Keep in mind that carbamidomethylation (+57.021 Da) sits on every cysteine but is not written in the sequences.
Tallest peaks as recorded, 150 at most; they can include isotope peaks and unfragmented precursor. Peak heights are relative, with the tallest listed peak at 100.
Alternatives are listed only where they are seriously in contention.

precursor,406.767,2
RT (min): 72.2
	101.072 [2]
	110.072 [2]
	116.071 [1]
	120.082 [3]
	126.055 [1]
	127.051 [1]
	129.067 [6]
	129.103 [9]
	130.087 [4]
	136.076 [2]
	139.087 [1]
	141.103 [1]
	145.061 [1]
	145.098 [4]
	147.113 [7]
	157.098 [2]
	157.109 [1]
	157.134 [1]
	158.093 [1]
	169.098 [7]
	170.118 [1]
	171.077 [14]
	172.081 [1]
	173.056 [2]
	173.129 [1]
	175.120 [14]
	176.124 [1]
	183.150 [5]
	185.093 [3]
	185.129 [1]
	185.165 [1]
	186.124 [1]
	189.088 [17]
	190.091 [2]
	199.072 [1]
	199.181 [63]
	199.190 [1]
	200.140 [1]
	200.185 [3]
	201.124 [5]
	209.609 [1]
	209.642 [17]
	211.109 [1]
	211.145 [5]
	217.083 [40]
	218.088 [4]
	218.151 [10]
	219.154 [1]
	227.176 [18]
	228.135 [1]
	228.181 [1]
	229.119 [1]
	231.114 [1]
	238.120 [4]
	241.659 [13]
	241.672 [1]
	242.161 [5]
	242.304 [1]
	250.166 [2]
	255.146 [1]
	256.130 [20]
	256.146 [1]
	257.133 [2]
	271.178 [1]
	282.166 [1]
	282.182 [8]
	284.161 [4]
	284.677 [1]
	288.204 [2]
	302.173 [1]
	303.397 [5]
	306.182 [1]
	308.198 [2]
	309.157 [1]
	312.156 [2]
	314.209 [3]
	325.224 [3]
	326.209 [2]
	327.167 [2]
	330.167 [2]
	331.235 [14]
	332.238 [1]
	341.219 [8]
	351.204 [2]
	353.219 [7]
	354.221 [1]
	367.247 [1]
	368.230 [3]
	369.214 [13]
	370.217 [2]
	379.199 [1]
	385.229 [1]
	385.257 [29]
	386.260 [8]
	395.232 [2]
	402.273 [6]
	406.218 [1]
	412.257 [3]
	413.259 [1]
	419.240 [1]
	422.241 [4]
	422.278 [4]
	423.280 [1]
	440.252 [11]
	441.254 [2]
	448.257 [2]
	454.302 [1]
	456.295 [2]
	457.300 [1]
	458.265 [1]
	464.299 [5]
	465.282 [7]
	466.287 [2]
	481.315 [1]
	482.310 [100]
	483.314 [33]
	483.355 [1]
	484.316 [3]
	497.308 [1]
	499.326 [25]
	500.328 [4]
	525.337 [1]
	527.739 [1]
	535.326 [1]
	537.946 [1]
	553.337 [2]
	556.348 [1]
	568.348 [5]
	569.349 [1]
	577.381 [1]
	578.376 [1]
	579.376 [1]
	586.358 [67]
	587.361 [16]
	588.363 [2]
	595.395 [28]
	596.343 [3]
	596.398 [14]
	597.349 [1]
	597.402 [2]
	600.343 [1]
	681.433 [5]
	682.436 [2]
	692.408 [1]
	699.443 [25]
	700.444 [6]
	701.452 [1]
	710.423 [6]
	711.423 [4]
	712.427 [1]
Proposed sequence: ILSPALAK (0.99)
Monoisotopic mass: 811.5167 Da | Matched intensity: 42% | Bonds covered: 7 of 7 | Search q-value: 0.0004 | Order not fixed by the main ion series: none
Peaks accounted for: 147.113 y_1 | 218.151 y_2 | 331.235 y_3 | 402.273 y_4 | 499.326 y_5 | 250.166 y_5++ | 586.358 y_6 | 699.443 y_7 | 227.176 b_2 | 314.209 b_3 | 129.103 y_1-H2O | 130.087 y_1-NH3 | 200.140 y_2-H2O | 201.124 y_2-NH3 | 568.348 y_6-H2O | 284.677 y_6-H2O++ | 681.433 y_7-H2O | 341.219 y_7-H2O++ | 199.181 a_2 | 238.120 int SPA-H2O | 256.130 int SPA | 282.182 int PAL | 353.219 int PALA | 369.214 int LSPA | 200.185 a_2 isotope | 219.154 y_2 isotope | 228.181 b_2 isotope | 257.133 int SPA isotope | 332.238 y_3 isotope | 354.221 int PALA isotope | 370.217 int LSPA isotope | 500.328 y_5 isotope | 569.349 y_6-H2O isotope | 587.361 y_6 isotope | 588.363 y_6 2nd isotope | 682.436 y_7-H2O isotope | 700.444 y_7 isotope | 701.452 y_7 2nd isotope
Probably mixed in: TDLPPIR (2+), giving 175.120 y_1 | 217.083 b_2 | 288.204 y_2 | 330.167 b_3 | 385.257 y_3 | 482.310 y_4 | 595.395 y_5 | 710.423 y_6

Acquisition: The analysed material came from Drosophila melanogaster. Digestion of the proteins employed trypsin. Fragmentation: HCD.